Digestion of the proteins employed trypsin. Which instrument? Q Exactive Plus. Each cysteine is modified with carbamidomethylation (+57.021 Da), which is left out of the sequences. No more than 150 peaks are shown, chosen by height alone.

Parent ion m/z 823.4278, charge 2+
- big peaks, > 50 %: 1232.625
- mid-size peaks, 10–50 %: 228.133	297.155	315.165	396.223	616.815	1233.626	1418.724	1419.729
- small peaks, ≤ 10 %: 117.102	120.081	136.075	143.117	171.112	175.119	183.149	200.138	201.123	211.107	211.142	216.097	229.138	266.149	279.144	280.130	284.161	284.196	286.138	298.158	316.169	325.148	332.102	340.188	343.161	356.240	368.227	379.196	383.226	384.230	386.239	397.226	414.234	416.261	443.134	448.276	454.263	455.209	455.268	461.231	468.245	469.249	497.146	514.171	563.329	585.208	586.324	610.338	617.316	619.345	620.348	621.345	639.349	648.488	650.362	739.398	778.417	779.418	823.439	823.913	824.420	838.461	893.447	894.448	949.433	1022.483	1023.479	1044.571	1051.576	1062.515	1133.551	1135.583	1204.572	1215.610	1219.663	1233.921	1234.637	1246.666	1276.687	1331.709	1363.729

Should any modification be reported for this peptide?
None.

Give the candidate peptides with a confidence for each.
VQSVPLEDQSFQLR
Estimated probability: 0.99

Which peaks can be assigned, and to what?
immonium F 120.08
y1 175.12
int. PL-CO 183.15
a2 200.14
b2-NH3 211.11
int. PL 211.14
int. QS 216.10
b2 228.13
b2 13C 229.14
int. SVP-H2O 266.15
int. SVP 284.16
b3-H2O 297.16
b3-H2O 13C 298.16
b3 315.17
b3 13C 316.17
int. PLE 340.19
a4 386.24
b4-H2O 396.22
b4-H2O 13C 397.23
b4 414.23
y3 416.26
int. PLED 455.21
y4 563.33
y10 2+ 616.82
y10 2+ 13C 617.32
y5 650.36
y6 778.42
y6 13C 779.42
y7 893.45
y7 13C 894.45
y8 1022.48
y8 13C 1023.48
y10 1232.63
y10 13C 1233.63
y10 13C2 1234.64
y12 1418.72
y12 13C 1419.73

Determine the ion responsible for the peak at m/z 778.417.
Peak m/z 778.417 -> y6: the last 6 residues (QSFQLR), charge 1+.

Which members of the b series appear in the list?
b2, b3 and b4.

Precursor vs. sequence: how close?
The theoretical value, m/z 823.4308, yields a relative error of -3.7 ppm.

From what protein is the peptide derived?
TAFH domain-containing protein (NEZAVI_LOCUS2993, A0A9P0GZP9), residues 995 to 1008.